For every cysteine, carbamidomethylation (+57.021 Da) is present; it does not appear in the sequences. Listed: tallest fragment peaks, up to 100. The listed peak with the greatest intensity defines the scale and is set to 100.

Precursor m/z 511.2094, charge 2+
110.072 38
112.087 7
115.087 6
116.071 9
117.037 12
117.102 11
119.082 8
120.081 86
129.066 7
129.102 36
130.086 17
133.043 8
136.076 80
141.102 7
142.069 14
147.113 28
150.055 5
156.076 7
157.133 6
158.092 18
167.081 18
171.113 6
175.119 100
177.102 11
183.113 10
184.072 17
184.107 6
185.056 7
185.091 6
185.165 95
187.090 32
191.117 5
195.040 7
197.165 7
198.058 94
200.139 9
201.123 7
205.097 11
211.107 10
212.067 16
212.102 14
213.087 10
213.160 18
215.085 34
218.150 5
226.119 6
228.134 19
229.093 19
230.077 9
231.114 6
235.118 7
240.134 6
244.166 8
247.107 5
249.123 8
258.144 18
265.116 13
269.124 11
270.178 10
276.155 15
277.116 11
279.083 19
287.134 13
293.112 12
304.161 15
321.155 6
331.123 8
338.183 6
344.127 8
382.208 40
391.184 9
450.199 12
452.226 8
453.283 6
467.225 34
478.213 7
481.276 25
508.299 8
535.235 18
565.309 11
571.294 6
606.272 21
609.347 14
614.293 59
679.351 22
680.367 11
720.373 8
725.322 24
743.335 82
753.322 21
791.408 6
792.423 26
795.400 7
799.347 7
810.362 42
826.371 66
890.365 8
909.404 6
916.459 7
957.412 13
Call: MM(ox)EFYER [0.80]; alternatively M(ox)MEFYER [0.20]
Too few site-determining ions to place the modification firmly.
Observed mass: 1020.404 Da
Identified fragments for the first candidate: y1 at 175.119, y2 at 304.161, y3 at 467.225, y4 at 614.293, y5 at 743.335, y6 at 890.365, b2 at 279.083, y1-NH3 at 158.092, y2-NH3 at 287.134, y3-NH3 at 450.199, y5-H2O at 725.322, y6-CH4SO at 826.371, b2-CH4SO at 215.085, b3-CH4SO at 344.127, R-NH3 immonium at 112.087, F immonium at 120.081, Y immonium at 136.076

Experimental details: Organisms in this study: Spodoptera frugiperda and Trichoplusia ni. Experimental condition: strain: Sf21; material: cells; extract: tryptic peptides, high pH reversed-phase prefractionated; method: MaxQuant Andromeda peak list, HCD FTMS. Digestion: trypsin. Where isotope peaks gave a fragment's charge, it was converted to its singly charged m/z.